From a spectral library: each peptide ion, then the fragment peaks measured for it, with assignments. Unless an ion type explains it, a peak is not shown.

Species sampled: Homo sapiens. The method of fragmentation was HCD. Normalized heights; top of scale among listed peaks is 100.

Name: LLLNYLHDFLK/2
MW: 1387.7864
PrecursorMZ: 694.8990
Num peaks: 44
110.071 5 H immonium
129.102 12 y1-H2O
130.086 13 y1-NH3
136.076 4 Y immonium
147.113 21 y1
199.180 100 a2
200.139 4 internal-LN-CO
227.175 85 b2
228.134 17 internal-LN
250.118 5 internal-NY-CO
253.093 7 internal-HD
260.197 8 y2
278.113 4 internal-NY
340.259 8 b3
341.218 7 internal-LLN
366.177 4 internal-LHD
391.197 15 internal-LNY
400.160 5 internal-HDF
407.264 15 y3
454.304 4 b4
468.252 5 y7^2
504.281 8 y4-H2O
513.245 12 internal-LHDF
522.292 21 y4
525.274 13 y8^2
529.243 4 internal-YLHD
581.816 32 y9^2
589.371 3 a5
600.338 4 b5-NH3
617.366 6 b5
638.358 13 y10^2
641.339 8 y5-H2O
659.350 42 y5
686.384 6 p-NH3^2
772.434 36 y6
935.497 34 y7
982.535 7 b8
1032.519 8 y8-NH3
1049.540 55 y8
1129.603 9 b9
1145.607 6 y9-NH3
1162.625 54 y9
1242.690 5 b10
1275.707 4 y10
Probability correct: 99%

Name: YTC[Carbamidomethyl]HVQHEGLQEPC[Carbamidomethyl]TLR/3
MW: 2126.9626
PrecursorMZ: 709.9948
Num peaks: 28
110.071 76 H immonium
133.043 16 C(cam) immonium
136.075 48 Y immonium
175.119 15 y1
237.121 17 a2
265.118 8 b2
306.119 27 internal-HEG-H2O
323.669 20 y5^2
324.130 37 internal-HEG
407.137 10 b3-H2O
437.213 19 internal-HEGL
463.698 11 b7^2
528.221 11 b8^2
549.278 9 y4
556.731 30 b9^2
613.272 8 b10^2
646.333 100 y5
670.328 9 y11^2
677.302 10 b11^2
741.826 8 b12^2
775.375 33 y6
789.333 11 b6
852.414 11 y14^2
886.406 9 y7-NH3
903.434 34 y7
932.433 11 y15^2
1073.536 29 y9
1202.584 11 y10
Probability correct: 99%

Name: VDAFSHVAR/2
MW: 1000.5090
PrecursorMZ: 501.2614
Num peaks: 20
110.071 12 H immonium
120.081 37 F immonium
175.118 26 y1
187.107 26 a2
215.103 57 b2
225.097 5 internal-SH
241.645 5 y4^2
246.157 9 y2
285.160 17 y5^2
286.139 27 b3
324.166 8 internal-SHV
345.224 18 y3
358.695 22 y6^2
394.214 33 y7^2
451.727 31 y8^2
482.285 38 y4
569.315 100 y5
716.383 39 y6
787.423 62 y7
902.449 51 y8
Probability correct: 99%

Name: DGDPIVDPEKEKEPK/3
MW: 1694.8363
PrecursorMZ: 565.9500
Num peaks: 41
129.103 16 y1-H2O
145.061 19 a2
147.113 6 y1
173.056 51 b2
183.149 49 internal-PI-CO
199.109 3 internal-PE-CO
211.145 36 internal-PI
226.155 13 y2-H2O
227.103 6 internal-PE
244.166 61 y2
270.072 11 b3-H2O
288.083 37 b3
310.212 9 internal-PIV
326.172 5 internal-DPI
328.187 3 internal-IVD
355.198 14 y3-H2O
379.724 4 y6^2
385.138 4 b4
425.240 43 internal-DPIV
470.262 43 y12^3
483.767 13 y8-H2O^2
492.772 82 y8^2
501.308 6 y4
515.282 3 internal-EKEK
541.777 3 y9-NH3^2
550.285 12 y9^2
590.816 4 y10-H2O^2
599.820 37 y10^2
612.336 6 y5-H2O
630.349 6 y5
651.336 3 internal-PIVDPE
656.363 21 y11^2
695.881 7 y12-H2O^2
704.889 100 y12^2
741.377 17 internal-PEKEKE
758.441 10 y6
762.405 6 y13^2
966.521 3 y8-H2O
984.537 41 y8
1099.561 14 y9
1198.633 15 y10
Probability correct: 90%

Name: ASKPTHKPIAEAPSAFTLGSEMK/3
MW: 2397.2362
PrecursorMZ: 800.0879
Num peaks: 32
110.071 5 H immonium
129.102 74 y1-H2O
147.113 7 y1
185.091 4 internal-PS
198.124 3 internal-SK-H2O
201.087 4 internal-AE
216.135 16 internal-SK
238.119 4 internal-APS-H2O
256.129 3 internal-APS
266.161 8 internal-HK
278.152 15 y2
389.189 4 y3-H2O
464.260 18 internal-KPTH
480.785 6 b9^2
516.304 8 b10^2
551.250 20 y5
580.821 8 b11^2
584.290 52 y11^2
607.338 6 b12-H2O^2
616.344 56 b12^2
622.331 7 b6
664.336 22 y6
699.377 5 b14-H2O^2
750.422 17 b7
765.381 20 y7
912.450 36 y8
983.479 14 y9
984.488 15 y9+i
1070.520 29 y10
1167.572 100 y11
1231.681 30 b12
1438.680 14 y14
Probability correct: 95%

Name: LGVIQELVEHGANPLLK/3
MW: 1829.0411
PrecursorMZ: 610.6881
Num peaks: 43
110.072 12 H immonium
129.102 35 y1-H2O
130.086 25 y1-NH3
143.118 13 a2
147.113 29 y1
171.113 54 b2
185.165 44 internal-VI-CO
211.144 9 internal-PL
213.159 12 internal-VI
225.124 15 internal-EL-H2O
240.096 10 internal-QE-H2O
242.149 33 internal-IQ
242.185 15 a3
243.133 9 internal-EL
258.107 21 internal-QE
260.197 42 y2
270.181 100 b3
353.182 11 internal-IQE-H2O
355.269 17 y3-H2O
371.191 43 internal-IQE
380.168 11 internal-HGAN
425.248 39 y8^2
470.263 14 internal-VIQE
470.333 59 y4
539.305 16 y10^2
584.375 14 y5
595.852 16 y11^2
651.362 20 y12-H2O^2
655.412 14 y6
660.369 30 y12^2
712.435 79 y7
715.391 39 y13-H2O^2
715.888 89 y13-NH3^2
724.400 32 y13^2
780.940 42 y14^2
781.441 68 y14^2+i
849.494 65 y8
858.986 24 y16^2
859.490 39 y16^2+i
960.529 15 y9-H2O
978.536 54 y9
1077.602 31 y10
1319.726 10 y12
Probability correct: 99%